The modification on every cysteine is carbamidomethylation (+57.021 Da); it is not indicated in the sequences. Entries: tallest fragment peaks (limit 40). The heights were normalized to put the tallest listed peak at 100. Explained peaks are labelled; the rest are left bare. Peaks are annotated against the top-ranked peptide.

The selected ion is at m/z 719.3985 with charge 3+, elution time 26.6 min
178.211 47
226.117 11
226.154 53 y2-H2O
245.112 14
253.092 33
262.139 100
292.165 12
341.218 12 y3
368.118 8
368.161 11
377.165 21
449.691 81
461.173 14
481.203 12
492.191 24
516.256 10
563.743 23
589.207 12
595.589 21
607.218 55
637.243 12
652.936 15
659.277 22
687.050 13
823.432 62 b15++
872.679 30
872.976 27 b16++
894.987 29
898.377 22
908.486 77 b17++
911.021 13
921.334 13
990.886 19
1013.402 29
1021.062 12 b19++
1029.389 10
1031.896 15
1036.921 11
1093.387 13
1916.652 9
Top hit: RSRPQEPPTLAPSVEVAPKP
ID confidence: 0.60
Other candidates: anything else (0.40)
Neutral mass: 2155.174 Da

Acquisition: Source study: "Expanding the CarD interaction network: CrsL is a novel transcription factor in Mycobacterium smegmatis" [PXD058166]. The sample derives from Mycolicibacterium smegmatis. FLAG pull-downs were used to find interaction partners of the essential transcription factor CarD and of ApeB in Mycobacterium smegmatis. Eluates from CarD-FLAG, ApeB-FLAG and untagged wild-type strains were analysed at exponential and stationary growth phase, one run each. Experimental condition: material: cells; genotype: CarD-FLAG; treatment: anhydrotetracycline induction; dose: 1 ng/mL anhydrotetracycline; time: stationary phase (24 h); medium: Middlebrook 7H9 with 0.2% glycerol and 0.05% Tween 80; extract: anti-FLAG immunoprecipitation eluate. Protease used: trypsin. Precursors were fragmented using HCD; instrument: Orbitrap Fusion Lumos.